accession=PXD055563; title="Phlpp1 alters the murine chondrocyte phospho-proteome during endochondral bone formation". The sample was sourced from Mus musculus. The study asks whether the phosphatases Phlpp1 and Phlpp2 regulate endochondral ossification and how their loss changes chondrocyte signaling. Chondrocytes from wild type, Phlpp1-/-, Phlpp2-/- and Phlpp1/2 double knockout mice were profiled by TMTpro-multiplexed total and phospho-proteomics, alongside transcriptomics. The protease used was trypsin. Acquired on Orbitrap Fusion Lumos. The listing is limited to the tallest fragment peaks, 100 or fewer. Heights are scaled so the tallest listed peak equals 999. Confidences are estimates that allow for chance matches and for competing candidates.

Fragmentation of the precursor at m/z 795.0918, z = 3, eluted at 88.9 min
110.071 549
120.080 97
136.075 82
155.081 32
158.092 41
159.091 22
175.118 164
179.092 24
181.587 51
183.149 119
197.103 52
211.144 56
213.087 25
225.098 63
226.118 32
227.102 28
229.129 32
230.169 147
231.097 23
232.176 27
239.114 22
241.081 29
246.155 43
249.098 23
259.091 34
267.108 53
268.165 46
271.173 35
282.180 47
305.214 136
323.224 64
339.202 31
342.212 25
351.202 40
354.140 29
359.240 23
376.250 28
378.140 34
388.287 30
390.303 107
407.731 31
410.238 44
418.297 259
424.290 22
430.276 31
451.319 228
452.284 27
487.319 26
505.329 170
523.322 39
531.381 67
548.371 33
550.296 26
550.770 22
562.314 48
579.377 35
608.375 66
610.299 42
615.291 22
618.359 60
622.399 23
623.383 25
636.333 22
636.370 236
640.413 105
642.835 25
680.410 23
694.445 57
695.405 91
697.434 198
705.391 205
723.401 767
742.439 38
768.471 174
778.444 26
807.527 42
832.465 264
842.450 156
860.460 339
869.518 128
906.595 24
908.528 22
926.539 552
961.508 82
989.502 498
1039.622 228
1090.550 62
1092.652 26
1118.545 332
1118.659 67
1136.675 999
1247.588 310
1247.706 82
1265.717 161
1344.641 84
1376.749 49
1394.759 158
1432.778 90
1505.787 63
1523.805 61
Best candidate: (tmtpro)-ISMSHEEEPLGTAGPLALAR (confident, 99%)
PTMs: a TMTpro tag on the N-terminus
Calculated mass: 2382.2538 Da
Precursor error: -0.1 ppm
Bonds covered: 18 of 19
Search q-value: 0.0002
Protein: Mannose-1-phosphate guanylyltransferase catalytic subunit beta (Gmppb, Q8BTZ7)
Position in protein: 75-94
Precursor neutral mass: 2382.254 Da
Residues whose order the peaks leave open: P15-L16
Assigned peaks: y12 1136.68, b4 723.40, y10 926.54, Imm-H 110.07, b6 989.50, b5 860.46, b7 1118.55, b8 1247.59, a5 832.47, b1 418.30, b3 636.37, y11 1039.62, b4-H2O 705.39, y7 697.43, y8 768.47, b2 505.33, y1 175.12, y13 1265.72, y14 1394.76, b5-H2O 842.45, whole tag 305.21, y9 869.52, PL-CO internal 183.15, a1 390.30, y6 640.41, a4 695.41, b9 1344.64, a6 961.51, y13-H2O 1247.71, y12-H2O 1118.66, a3 608.38, y15-H2O 1505.79, SH internal 225.10, a7 1090.55, y15 1523.81, b3-H2O 618.36, PL internal 211.14, HE internal 267.11, SH-CO internal 197.10, y14-H2O 1376.75, PLA internal 282.18, PLG internal 268.17, y2 246.16, y1-NH3 158.09, EE internal 259.09, y2-NH3 229.13, GP internal 155.08, AGP internal 226.12, AGPL internal 339.20, y4 430.28, SHE internal 354.14, EE-H2O internal 241.08, EP internal 227.10, b2-H2O 487.32, y3-NH3 342.21, y6-NH3 623.38, y7-NH3 680.41, HE-H2O internal 249.10, EE-CO internal 231.10, y3 359.24, b7-H2O++ 550.77, y10-H2O 908.53, HE-CO internal 239.11, b8-H2O++ 615.29